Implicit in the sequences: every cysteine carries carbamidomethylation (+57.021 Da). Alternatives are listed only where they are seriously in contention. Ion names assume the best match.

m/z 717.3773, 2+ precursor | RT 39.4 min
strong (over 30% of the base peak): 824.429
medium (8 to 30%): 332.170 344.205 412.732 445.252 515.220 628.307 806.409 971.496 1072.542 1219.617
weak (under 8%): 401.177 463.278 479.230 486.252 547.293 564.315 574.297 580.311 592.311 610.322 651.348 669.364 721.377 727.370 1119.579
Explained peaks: 824.429 y8, 971.496 y9, 628.307 y6, 515.220 y5, 1072.542 y10, 445.252 b4-H2O, 1219.617 y11, 806.409 y8-H2O, 486.252 y9^2+, 401.177 y4, 727.370 y7, 592.311 b5-H2O, 610.322 b5
Peptide: ITFTFPVINSSAH
ID confidence: 99%
Next best: none found
Modified residues: none
Precursor mass error: +3.5 ppm
Share of listed intensity explained: 72%
Cleavages seen: 8 of 12
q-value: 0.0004
Peptide ends: one end was not made by the enzyme

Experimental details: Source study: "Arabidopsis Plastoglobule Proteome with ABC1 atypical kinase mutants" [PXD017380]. organism=Arabidopsis thaliana. Experimental condition: strain: Col-0; time: 2.5 weeks growth; medium: soil, 16 hour photoperiod. The peptides result from digestion with trypsin. What were the spectra measured on? Q Exactive.